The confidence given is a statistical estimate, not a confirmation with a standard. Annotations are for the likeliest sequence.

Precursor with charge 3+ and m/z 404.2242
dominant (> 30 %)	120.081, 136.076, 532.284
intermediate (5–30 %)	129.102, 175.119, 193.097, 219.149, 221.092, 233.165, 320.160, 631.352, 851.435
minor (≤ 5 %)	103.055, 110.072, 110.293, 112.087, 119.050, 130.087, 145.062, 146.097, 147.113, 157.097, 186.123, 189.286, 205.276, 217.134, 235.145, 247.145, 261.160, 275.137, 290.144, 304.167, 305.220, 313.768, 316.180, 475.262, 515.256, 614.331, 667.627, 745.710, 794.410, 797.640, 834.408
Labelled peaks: 112.087 (imm. R-NH3) | 120.081 (imm. F) | 129.102 (int(VG-CO)) | 136.076 (imm. Y) | 157.097 (int(VG)) | 175.119 (y1) | 186.123 (int(GK)) | 193.097 (int(GY-CO)) | 219.149 (int(FV-CO)) | 221.092 (int(GY)) | 233.165 (a2) | 247.145 (int(FV)) | 261.160 (b2) | 290.144 (y2) | 304.167 (int(FVG)) | 316.180 (y6 2+) | 320.160 (int(VGY)) | 475.262 (y4) | 515.256 (y5-NH3) | 532.284 (y5) | 614.331 (y6-NH3) | 631.352 (y6) | 794.410 (y7) | 834.408 (y8-NH3) | 851.435 (y8)
Possible sequences:
  LFVGYVGGKDR, fair, 70%
  IFVGYVGGKDR, speculative, 30%
Mass alone cannot separate the I and L versions.
Precursor neutral mass: 1209.651 Da

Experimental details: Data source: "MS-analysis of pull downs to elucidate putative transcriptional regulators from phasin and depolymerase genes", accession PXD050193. Derived from Cupriavidus necator H16. The sample: strain: Re2058/pCB113 (derived from H16); material: promoter pull-down eluate from crude protein extract; medium: mineral salts medium with canola oil and urea; treatment: promoter DNA pull-down. Protease for the digest: trypsin. What were the spectra measured on? Q Exactive HF. Multiply charged fragments may be listed at their singly charged m/z, since the data were charge-deconvoluted.